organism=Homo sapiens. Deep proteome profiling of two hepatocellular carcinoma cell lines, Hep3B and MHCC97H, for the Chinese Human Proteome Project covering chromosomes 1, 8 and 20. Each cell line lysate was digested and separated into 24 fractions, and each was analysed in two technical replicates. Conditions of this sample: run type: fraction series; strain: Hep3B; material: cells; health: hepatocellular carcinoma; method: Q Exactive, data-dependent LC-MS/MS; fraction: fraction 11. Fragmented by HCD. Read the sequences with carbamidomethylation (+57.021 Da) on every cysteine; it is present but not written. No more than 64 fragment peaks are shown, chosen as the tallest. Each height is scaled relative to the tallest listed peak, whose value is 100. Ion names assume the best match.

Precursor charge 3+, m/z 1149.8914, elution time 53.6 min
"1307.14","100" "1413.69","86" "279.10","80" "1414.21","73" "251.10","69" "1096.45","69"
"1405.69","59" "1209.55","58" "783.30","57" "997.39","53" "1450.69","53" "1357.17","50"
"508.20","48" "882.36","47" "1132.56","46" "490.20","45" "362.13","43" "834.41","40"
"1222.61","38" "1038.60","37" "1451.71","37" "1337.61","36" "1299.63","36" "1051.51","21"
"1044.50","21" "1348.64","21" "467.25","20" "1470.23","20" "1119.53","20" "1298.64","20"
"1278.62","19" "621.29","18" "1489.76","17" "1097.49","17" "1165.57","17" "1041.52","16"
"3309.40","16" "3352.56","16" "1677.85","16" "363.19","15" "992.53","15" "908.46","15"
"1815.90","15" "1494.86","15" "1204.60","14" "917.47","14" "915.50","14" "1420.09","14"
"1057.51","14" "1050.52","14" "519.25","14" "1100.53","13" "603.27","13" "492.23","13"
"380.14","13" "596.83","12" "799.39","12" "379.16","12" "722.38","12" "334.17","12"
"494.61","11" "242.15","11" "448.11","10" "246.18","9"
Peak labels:
y3 363.19
y4 492.23
y6 783.30
y7 882.36
y8 997.39
y9 1096.45
y10 1209.55
y11 1337.61
y12 1450.69
y19++ 1100.53
y22++ 1278.62
y23++ 1307.14
y25++ 1413.69
y26++ 1470.23
b2 279.10
b3 380.14
b4 508.20
b5 621.29
b7 834.41
y23-NH3++ 1298.64
b3-H2O 362.13
b4-H2O 490.20
b5-H2O 603.27
a2 251.10
int. QI 242.15
Ranking:
#1 DYTQINVGNLELSANHNILQIVDVCMESEK at M+1 0.90
Molecular formula: C146H236N40O52S2; Theoretical neutral mass: 3445.6494 Da; Share of listed intensity explained: 55%; Species: Homo sapiens; Residues whose order the peaks leave open: D1-Y2, N6-V7, N9-E11, L12-I18, C25-M26, S28-K30